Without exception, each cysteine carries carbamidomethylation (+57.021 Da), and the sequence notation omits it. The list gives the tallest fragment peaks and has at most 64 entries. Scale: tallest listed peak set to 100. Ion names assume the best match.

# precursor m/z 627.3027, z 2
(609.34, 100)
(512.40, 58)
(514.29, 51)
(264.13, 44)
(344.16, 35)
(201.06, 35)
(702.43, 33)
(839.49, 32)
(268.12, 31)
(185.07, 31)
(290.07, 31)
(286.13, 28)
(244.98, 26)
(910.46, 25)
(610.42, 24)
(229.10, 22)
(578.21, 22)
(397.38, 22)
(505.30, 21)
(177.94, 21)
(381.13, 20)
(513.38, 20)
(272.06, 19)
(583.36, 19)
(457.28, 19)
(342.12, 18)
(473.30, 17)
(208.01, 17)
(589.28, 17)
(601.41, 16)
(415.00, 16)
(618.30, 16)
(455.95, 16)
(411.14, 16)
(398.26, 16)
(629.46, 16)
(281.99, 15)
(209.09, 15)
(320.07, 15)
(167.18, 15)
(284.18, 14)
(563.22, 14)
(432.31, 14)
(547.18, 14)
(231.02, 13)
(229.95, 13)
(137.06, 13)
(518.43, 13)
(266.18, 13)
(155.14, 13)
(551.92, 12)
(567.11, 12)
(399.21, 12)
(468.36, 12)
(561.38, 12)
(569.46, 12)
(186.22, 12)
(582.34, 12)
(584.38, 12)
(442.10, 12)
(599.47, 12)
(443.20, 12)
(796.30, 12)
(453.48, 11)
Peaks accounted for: 185.07 = y1+, 272.06 = y2+, 601.41 = y5+, 702.43 = y6+, 839.49 = y7+, 910.46 = y8+, 455.95 = y8++, 505.30 = y9++, 244.98 = b2+, 344.16 = b3+, 415.00 = b4+, 167.18 = y1-H2O+, 618.30 = prec-H2O++
Match: DEVAHTVTESR[Label:13C(6)15N(4)] - secure, 99%
Mods: a heavy SILAC label on R11
Chemical formula: C44[13C]6H82N12[15N]4O21
Mass error: -1.2 ppm
Backbone bonds with an ion: 7 of 10
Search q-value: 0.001
Species: Homo sapiens
Precursor neutral mass: 1252.591 Da

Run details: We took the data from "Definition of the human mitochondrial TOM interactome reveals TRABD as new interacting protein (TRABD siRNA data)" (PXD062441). Taxonomy: Homo sapiens. Conditions of this sample: strain: HEK293 Flp-In T-REx; material: whole cell lysate; medium: SILAC DMEM high glucose with 10% dialyzed FBS; time: 72 h after siRNA transfection; silac mix: TRABD siRNA versus non-targeting siRNA. Digestion was done with trypsin. Instrument and fragmentation method: Orbitrap Ascend, HCD. The fragment scans are low resolution (about ±0.5 m/z).